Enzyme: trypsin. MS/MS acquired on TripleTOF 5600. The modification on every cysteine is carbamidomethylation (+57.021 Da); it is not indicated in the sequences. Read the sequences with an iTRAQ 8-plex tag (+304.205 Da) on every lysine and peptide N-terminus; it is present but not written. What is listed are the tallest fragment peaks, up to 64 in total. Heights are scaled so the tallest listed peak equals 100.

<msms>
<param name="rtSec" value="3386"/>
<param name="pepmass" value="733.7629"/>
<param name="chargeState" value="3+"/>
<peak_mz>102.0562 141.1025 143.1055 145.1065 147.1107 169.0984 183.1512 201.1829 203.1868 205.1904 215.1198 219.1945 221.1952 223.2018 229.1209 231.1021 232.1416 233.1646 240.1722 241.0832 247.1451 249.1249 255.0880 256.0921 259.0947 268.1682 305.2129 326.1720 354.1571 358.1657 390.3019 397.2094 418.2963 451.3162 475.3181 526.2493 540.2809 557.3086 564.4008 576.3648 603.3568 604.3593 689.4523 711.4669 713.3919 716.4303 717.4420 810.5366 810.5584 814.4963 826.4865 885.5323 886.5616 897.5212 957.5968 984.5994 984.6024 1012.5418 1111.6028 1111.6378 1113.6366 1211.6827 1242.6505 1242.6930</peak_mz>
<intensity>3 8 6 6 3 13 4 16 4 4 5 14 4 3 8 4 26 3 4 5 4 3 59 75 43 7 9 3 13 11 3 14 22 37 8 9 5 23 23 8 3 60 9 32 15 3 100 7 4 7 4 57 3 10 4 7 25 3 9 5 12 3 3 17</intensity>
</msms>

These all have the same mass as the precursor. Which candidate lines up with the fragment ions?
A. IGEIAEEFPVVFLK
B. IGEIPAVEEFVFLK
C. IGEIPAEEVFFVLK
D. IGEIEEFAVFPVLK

B. Matching the b and y ions to the spectrum gives 8 for A, 14 for B, 11 for C and 6 for D.

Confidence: almost certain, 99%
Interpreted peaks:
451.3162 → y1
564.4008 → y2
711.4669 → y3
810.5366 → y4
957.5968 → y5
418.2963 → b1
475.3181 → b2
604.3593 → b3
717.4420 → b4
814.4963 → b5
885.5323 → b6
984.6024 → b7
1113.6366 → b8
1242.6930 → b9
390.3019 → a1
576.3648 → a3
689.4523 → a4
141.1025 → internal PA-CO
169.0984 → internal PA
247.1451 → internal FV
397.2094 → internal GEIP
526.2493 → internal PAVEE
102.0562 → imm E
305.2129 → intact tag